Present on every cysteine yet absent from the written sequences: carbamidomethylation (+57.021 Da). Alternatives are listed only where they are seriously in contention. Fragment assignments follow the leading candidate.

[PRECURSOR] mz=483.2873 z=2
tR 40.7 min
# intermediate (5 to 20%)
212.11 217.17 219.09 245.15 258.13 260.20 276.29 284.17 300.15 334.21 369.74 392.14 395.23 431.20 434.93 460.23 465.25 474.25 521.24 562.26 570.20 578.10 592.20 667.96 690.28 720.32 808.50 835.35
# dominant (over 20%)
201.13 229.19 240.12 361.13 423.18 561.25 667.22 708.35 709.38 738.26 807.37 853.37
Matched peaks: y2 (260.20); y3 (361.13); y4 (460.23); y5 (561.25); y6 (708.35); y7 (807.37); b3 (258.13); y7-H2O++ (395.23); b3-H2O (240.12); precursor-H2O++ (474.25); y5 13C (562.26); y6 13C (709.38); y7 13C (808.50)
Putative IDs:
1. GTVFTVTLK: 99%
Modifications: none | Elemental formula: C45H76N10O13 | Monoisotopic mass: 964.5593 Da | Precursor neutral mass: 964.560 Da

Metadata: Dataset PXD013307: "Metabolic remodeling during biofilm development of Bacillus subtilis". The sample comes from Bacillus subtilis subsp. subtilis NCIB 3610 = ATCC 6051 = DSM 10. Sample conditions: strain: NCIB 3610; material: pellicle biofilm cells; time: 28 h. Peptides were generated by digestion with trypsin. MS2 fragmentation method: HCD. Expect fragment mass errors of up to 0.5 m/z.